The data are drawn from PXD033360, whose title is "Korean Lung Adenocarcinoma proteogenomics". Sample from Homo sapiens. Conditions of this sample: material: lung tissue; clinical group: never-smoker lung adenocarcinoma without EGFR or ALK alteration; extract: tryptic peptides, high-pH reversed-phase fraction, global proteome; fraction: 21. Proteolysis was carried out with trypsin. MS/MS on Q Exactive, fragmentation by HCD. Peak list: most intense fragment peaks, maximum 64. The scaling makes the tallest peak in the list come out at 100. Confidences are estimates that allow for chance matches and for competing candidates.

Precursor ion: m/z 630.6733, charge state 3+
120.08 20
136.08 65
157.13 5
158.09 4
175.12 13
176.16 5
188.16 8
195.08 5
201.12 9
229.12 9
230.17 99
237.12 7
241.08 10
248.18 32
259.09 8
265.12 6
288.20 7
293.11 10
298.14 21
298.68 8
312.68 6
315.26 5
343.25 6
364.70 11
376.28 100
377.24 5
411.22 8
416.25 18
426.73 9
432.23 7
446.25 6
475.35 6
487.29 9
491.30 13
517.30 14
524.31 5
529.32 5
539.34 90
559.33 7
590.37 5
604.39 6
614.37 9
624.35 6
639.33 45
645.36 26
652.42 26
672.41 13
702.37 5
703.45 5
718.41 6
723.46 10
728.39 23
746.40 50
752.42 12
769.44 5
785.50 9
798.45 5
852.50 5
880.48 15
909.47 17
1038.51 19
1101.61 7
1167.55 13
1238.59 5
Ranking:
#1 [TMT6plex]-WTQTYEEALYK[TMT6plex], 99%
Theoretical neutral mass: 1888.9977 Da
Explained intensity: 61%
From protein: Anterior gradient protein 2 homolog (AGR2, O95994)
Protein positions: 54-64
Neutral mass: 1888.998 Da
Fragment matches: 136.08 [imm(Y)], 230.17 [whole tag], 237.12 [internal-TY-28], 241.08 [internal-EE-18], 259.09 [internal-EE], 265.12 [internal-TY], 293.11 [internal-YE], 376.28 [y1], 416.25 [b1], 517.30 [b2], 539.34 [y2], 645.36 [b3], 652.42 [y3], 718.41 [a4], 723.46 [y4], 728.39 [b4-18], 746.40 [b4], 852.50 [y5], 909.47 [b5], 1038.51 [b6], 1167.55 [b7], 1238.59 [b8]